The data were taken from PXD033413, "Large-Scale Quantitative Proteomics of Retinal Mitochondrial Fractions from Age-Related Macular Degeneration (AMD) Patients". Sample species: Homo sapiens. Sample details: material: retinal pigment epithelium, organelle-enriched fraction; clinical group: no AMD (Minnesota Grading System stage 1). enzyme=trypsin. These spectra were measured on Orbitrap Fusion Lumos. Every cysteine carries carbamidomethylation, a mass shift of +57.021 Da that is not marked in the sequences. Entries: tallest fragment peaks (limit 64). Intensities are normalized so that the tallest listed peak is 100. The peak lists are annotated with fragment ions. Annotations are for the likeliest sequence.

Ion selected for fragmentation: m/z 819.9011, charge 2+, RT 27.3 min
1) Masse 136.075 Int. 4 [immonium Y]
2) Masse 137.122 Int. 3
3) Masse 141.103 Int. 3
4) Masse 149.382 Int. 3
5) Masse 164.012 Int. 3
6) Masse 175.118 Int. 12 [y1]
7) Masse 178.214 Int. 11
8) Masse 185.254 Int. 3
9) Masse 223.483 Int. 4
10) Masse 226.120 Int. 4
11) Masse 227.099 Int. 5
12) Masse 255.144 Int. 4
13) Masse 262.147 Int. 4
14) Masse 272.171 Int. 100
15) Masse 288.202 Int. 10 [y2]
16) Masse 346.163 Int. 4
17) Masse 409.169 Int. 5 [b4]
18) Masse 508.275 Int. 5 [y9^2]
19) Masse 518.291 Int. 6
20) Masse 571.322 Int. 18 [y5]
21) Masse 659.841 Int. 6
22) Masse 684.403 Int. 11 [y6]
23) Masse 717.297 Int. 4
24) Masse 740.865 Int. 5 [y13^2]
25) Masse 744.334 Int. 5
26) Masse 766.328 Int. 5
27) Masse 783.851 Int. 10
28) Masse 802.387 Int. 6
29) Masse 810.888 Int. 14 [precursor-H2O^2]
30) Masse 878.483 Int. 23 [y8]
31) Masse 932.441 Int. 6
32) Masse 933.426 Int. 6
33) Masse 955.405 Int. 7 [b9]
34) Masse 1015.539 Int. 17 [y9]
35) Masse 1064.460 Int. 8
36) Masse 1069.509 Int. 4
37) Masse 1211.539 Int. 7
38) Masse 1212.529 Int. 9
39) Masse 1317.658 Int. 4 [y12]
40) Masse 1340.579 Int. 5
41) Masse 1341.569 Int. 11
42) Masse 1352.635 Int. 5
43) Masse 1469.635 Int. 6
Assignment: ASYSSQHGHLGPELR
Certainty: 99%
PTMs: none | Theoretical neutral mass: 1637.7910 Da | Precursor error: -2.1 ppm | Bond coverage: 9 of 14 | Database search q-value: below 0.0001 | Measured neutral mass: 1637.788 Da | Residues the ladder does not order: A1-S2, S5-Q6, G8-H9, G11-E13